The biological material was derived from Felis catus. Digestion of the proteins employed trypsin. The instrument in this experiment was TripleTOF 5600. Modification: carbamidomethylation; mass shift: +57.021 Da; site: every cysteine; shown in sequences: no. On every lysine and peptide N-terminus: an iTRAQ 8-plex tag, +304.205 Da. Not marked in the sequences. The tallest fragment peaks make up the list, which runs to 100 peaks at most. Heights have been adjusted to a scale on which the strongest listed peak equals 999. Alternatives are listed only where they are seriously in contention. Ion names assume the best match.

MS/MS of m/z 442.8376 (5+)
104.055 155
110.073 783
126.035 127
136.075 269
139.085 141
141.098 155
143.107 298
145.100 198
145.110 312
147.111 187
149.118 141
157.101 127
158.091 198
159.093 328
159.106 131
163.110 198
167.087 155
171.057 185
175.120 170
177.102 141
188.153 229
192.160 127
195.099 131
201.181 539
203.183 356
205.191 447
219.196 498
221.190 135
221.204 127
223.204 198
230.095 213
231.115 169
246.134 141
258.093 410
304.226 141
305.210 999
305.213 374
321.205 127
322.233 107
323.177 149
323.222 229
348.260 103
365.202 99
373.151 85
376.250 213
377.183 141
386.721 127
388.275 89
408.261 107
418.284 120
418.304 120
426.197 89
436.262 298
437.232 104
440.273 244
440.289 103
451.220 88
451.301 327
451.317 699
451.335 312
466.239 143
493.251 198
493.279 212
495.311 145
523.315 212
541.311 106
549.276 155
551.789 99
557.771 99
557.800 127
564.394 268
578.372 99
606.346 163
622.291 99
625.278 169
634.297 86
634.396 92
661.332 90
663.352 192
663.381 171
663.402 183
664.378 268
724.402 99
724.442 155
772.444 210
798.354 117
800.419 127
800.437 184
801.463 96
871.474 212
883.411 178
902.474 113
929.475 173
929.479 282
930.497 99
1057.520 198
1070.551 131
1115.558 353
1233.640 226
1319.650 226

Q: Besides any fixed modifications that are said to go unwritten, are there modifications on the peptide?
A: No reportable modification.

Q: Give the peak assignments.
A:
mz,ion
110.073,imm H
451.317,y1
305.213,intact tag
929.479,b6
564.394,y2
493.279,b2
772.444,a5
1057.520,b7
800.437,b5
663.381,b4
724.442,y3
104.055,imm M
549.276,b8-17^2+
408.261,a1
578.372,a3

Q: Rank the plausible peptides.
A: MGLGHEQGFGAPCLK
How sure: confident, 99%

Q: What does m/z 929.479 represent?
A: Assignment for m/z 929.479: b6, i.e. the first 6 residues (MGLGHE), charge 1+.